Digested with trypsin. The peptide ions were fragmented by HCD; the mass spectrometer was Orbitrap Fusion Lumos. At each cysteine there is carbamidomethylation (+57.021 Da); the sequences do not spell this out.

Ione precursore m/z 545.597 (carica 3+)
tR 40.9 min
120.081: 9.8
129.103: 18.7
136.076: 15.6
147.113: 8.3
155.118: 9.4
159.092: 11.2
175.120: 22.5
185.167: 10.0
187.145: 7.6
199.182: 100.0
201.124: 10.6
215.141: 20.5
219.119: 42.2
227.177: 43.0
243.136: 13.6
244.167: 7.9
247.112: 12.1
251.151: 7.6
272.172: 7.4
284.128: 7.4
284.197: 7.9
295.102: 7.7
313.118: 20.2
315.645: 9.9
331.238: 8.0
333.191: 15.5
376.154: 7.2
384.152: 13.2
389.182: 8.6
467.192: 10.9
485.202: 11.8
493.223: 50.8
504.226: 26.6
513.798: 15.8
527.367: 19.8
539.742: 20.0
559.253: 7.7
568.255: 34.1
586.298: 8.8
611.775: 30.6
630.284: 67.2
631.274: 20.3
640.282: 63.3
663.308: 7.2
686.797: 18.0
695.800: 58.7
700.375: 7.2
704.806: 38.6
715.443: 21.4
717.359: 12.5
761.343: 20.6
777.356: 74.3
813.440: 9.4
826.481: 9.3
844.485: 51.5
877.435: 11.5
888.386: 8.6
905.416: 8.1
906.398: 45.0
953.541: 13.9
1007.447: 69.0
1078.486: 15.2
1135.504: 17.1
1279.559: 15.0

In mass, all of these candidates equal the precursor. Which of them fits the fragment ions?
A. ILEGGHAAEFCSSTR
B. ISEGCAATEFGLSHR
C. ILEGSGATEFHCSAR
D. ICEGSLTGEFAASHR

C - ILEGSGATEFHCSAR. Per candidate, the matched b and y ions number 7 for A, 3 for B, 21 for C and 2 for D.

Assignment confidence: very strong, 99%
What each peak is:
immonium F	120.081
y1	175.120
a2	199.182
internal-LE-28	215.141
b2	227.177
internal-LE	243.136
y4^2	247.112
y5^2	315.645
y3	333.191
y6^2	389.182
y4	493.223
y8^2	504.226
y9^2	539.742
y10-18^2	559.253
y10^2	568.255
y11^2	611.775
y5	630.284
y12-18^2	631.274
y12^2	640.282
y13-18^2	695.800
y13^2	704.806
y14^2	761.343
y6	777.356
y7-18	888.386
y7	906.398
y8	1007.447
y9	1078.486
y10	1135.504
y12	1279.559
Likely also present: M(ox)VESTPVAIK (2+), giving y1 147.113, y3 331.238, b3 376.154, y7 715.443, y8 844.485